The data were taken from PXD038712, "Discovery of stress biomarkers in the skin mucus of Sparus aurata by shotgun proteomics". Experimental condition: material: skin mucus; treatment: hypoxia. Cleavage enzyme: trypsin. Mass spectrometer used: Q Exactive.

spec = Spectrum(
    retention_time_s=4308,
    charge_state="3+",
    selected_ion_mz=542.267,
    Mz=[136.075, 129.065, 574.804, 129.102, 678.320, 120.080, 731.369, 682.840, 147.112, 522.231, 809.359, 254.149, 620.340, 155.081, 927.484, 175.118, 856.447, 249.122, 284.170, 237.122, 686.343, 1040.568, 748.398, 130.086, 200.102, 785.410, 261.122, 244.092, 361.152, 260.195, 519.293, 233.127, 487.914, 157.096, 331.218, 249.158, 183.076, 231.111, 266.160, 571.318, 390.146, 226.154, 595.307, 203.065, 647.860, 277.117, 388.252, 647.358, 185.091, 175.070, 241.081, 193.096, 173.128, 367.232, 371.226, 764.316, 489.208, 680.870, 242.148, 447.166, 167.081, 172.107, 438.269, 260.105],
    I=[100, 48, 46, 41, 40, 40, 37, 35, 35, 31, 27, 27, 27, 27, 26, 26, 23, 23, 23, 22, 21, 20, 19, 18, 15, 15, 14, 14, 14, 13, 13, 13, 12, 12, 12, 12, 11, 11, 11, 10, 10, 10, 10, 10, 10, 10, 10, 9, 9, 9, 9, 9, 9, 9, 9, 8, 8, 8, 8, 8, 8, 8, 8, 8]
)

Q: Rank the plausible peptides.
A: AQGSYQELQTMQIK - 90%

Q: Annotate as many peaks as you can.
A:
  129.102 y1-H2O
  130.086 y1-NH3
  136.075 imm. Y
  147.112 y1
  172.107 a2
  183.076 b2-NH3
  200.102 b2
  260.195 y2
  361.152 int. QTM
  371.226 y3-NH3
  388.252 y3
  489.208 b5-H2O
  519.293 y4
  620.340 y5
  731.369 y6-NH3
  748.398 y6
  764.316 b7
Likely co-fragmented peptide: GADSPGVLAAVDSTVHK (3+, m/z 541.95): b2 129.065, b3 244.092, y2 284.170, y5 571.318, y6 686.343, y7 785.410, y8 856.447, y9 927.484, y10 1040.568